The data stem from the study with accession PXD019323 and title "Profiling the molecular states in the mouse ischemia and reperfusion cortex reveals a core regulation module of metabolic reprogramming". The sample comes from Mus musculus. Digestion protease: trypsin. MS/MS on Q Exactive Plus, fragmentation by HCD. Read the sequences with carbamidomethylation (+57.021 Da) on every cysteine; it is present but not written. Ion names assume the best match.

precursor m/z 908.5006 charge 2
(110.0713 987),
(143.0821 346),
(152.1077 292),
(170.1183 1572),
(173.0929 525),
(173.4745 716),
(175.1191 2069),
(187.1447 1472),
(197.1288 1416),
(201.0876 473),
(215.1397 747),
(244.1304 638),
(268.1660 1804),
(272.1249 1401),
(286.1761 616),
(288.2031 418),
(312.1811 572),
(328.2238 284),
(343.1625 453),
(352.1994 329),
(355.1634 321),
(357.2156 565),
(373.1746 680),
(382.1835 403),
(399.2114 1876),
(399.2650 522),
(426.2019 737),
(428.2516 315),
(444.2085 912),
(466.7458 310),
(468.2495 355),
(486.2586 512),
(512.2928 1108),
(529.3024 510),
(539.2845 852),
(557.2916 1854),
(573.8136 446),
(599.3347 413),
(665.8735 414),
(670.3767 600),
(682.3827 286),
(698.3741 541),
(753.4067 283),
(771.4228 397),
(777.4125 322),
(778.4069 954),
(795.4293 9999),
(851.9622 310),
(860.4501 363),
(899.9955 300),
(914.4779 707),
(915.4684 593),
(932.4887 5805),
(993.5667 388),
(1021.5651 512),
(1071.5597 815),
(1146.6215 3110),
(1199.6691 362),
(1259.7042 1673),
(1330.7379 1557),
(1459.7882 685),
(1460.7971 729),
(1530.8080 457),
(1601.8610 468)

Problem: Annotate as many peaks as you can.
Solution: 175.1191 -> y1, 312.1811 -> y2, 399.2114 -> y3, 512.2928 -> y4, 698.3741 -> y5, 795.4293 -> y6, 932.4887 -> y7, 466.7458 -> y7(2+), 1146.6215 -> y8, 573.8136 -> y8(2+), 1259.7042 -> y9, 1330.7379 -> y10, 665.8735 -> y10(2+), 1459.7882 -> y11, 1530.8080 -> y12, 1601.8610 -> y13, 851.9622 -> y14(2+), 215.1397 -> b2, 286.1761 -> b3, 357.2156 -> b4, 486.2586 -> b5, 557.2916 -> b6, 670.3767 -> b7, 1021.5651 -> b9, 382.1835 -> y3-NH3, 777.4125 -> y6-H2O, 778.4069 -> y6-NH3, 914.4779 -> y7-H2O, 915.4684 -> y7-NH3, 197.1288 -> b2-H2O, 268.1660 -> b3-H2O, 468.2495 -> b5-H2O, 539.2845 -> b6-H2O, 187.1447 -> a2, 529.3024 -> a6, 899.9955 -> precursor-NH3(2+), 143.0821 -> int. AA, 173.0929 -> int. TA, 201.0876 -> int. AE, 244.1304 -> int. TAA, 272.1249 -> int. AAE, 328.2238 -> int. LK[hydroxyisobutyryl], 343.1625 -> int. AAEA, 352.1994 -> int. K[hydroxyisobutyryl]H, 373.1746 -> int. TAAE, 110.0713 -> immonium H, 1460.7971 -> y11 isotope

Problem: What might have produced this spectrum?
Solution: ITAAEALK[hydroxyisobutyryl]HPWISHR - 90%

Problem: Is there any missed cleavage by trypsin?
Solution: There are none.